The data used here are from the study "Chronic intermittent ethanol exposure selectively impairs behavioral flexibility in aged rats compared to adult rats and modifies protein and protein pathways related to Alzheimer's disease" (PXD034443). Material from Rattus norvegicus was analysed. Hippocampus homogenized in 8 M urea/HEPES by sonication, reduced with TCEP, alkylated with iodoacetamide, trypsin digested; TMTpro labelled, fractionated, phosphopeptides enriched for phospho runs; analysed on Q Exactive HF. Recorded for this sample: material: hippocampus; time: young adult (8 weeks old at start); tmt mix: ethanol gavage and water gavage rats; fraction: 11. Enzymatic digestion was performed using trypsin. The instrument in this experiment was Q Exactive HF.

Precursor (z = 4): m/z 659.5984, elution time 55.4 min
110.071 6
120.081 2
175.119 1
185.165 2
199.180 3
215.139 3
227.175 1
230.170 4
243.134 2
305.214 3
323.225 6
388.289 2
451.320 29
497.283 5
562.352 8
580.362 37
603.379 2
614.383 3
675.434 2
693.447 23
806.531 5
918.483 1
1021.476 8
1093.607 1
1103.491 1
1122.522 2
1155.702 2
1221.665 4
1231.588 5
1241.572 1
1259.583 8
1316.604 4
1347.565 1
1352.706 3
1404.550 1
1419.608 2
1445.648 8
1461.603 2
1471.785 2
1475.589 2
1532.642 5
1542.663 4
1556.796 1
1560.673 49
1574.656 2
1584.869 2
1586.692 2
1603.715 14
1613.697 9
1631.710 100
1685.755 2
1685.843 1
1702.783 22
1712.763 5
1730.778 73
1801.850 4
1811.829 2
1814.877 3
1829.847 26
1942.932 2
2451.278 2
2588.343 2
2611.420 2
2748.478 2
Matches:
* (+304.21)-VNEDSGDTHGEDAVVILEK(+304.21): 99%
Mass error: +0.4 ppm | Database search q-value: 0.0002 | Observed mass: 2634.364 Da | Order not shown by the fragments: V1-D7
Fragment annotation:
* 451.32 = y1 +K(+304.21)
* 580.36 = y2 +E
* 693.45 = y3 +L
* 806.53 = y4 +I
* 1021.48 = b7
* 1122.52 = b8 +T
* 1259.58 = b9 +H
* 1316.60 = b10 +G
* 1445.65 = b11 +E
* 1560.67 = b12 +D
* 1631.71 = b13 +A
* 1730.78 = b14 +V
* 1829.85 = b15 +V
* 1942.93 = b16 +I
* 562.35 = y2-H2O
* 675.43 = y3-H2O
* 1241.57 = b9-H2O
* 1542.66 = b12-H2O
* 1613.70 = b13-H2O
* 1712.76 = b14-H2O
* 1811.83 = b15-H2O
* 1231.59 = a9
* 1603.72 = a13
* 1702.78 = a14
* 1801.85 = a15
* 199.18 = int IL-CO
* 215.14 = int LE-CO
* 227.18 = int IL
* 243.13 = int LE
* 110.07 = H immonium
* 305.21 = intact tag